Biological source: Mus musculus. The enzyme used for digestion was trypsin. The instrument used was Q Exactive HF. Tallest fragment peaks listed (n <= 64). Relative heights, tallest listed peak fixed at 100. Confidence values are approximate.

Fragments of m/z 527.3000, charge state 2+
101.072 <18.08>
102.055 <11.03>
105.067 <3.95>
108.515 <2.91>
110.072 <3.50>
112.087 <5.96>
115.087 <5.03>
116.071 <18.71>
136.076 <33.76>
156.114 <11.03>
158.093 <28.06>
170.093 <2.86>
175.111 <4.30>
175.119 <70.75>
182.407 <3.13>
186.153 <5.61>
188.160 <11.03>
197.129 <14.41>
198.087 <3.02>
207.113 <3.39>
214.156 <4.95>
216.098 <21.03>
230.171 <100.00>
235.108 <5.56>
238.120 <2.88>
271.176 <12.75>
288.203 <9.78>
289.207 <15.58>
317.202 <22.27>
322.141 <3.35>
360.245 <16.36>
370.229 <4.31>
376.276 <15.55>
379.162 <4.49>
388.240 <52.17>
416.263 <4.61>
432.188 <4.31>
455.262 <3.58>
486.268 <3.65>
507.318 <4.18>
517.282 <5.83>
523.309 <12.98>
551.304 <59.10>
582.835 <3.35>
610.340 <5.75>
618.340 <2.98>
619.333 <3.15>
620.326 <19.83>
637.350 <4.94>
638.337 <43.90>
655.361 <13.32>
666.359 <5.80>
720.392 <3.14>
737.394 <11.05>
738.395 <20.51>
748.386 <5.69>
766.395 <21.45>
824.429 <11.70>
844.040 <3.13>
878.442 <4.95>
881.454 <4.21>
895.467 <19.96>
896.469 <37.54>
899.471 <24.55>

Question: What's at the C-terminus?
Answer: It is arginine (R).

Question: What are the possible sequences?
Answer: (tmt)-SAYSQIR (high, 99%)

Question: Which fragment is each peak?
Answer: 230.171 is intact tag; 175.119 is y1; 551.304 is b3; 388.240 is b2; 638.337 is b4; 136.076 is imm Y; 158.093 is y1-NH3; 317.202 is b1; 766.395 is b5; 216.098 is int. SQ; 738.395 is a5; 620.326 is b4-H2O; 101.072 is imm Q; 360.245 is a2; 289.207 is a1; 523.309 is a3; 271.176 is y2-NH3; 737.394 is y6; 288.203 is y2; 112.087 is imm R-NH3; 666.359 is y5; 610.340 is a4; 748.386 is b5-H2O; 235.108 is int. AY; 416.263 is y3; 379.162 is int. YSQ; 370.229 is b2-H2O; 486.268 is y4-NH3; 207.113 is int. AY-CO; 322.141 is int. AYS; 198.087 is int. SQ-H2O

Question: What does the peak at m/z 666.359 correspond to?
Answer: The m/z 666.359 peak is y5, meaning the last 5 residues (YSQIR), charge 1+.

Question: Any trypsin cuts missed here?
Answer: Missed cleavages: none.

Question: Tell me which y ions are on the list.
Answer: y1, y2, y3, y5 and y6.